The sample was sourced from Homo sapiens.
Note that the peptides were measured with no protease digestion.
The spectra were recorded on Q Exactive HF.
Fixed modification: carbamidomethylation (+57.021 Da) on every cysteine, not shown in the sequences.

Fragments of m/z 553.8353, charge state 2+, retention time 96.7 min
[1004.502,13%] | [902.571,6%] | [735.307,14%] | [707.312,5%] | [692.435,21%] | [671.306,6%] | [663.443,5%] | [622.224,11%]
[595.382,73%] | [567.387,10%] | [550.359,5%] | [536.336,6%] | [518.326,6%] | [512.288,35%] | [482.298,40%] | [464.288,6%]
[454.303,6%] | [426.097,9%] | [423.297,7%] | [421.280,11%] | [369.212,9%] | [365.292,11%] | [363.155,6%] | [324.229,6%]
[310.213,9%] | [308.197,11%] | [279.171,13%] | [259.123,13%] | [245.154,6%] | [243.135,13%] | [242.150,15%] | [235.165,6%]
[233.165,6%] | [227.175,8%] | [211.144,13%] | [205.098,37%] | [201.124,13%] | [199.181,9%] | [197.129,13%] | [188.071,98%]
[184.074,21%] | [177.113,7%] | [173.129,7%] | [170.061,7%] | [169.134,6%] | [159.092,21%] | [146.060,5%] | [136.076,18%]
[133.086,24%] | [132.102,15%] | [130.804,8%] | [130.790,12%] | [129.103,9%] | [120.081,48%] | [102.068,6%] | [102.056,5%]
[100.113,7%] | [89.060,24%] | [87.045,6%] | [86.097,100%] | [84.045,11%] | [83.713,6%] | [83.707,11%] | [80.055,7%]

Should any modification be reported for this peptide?
No modifications to list.

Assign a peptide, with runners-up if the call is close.
LPVTALPPLW
Confidence in the match: very strong, 99%

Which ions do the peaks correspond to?
86.097 (immonium L/I) | 595.382 (b6) | 482.298 (b5) | 205.098 (y1) | 512.288 (y4) | 692.435 (b7) | 159.092 (immonium W) | 211.144 (b2) | 308.197 (internal-LPP) | 421.280 (internal-LPPL) | 567.387 (a6) | 310.213 (b3) | 369.212 (internal-PVTA) | 454.303 (a5) | 464.288 (b5-H2O) | 902.571 (b9)

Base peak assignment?
The peak at m/z 86.097 is the ion immonium L/I, which here means the immonium ion of leucine or isoleucine.

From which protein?
Protein zwilch homolog (ZWILCH, Q9H900), residues 128 to 137.

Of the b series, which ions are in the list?
b2, b3, b5, b6, b7 and b9.

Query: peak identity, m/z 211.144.
The ion observed at m/z 211.144 is b2. It represents the first 2 residues (LP), charge 1+.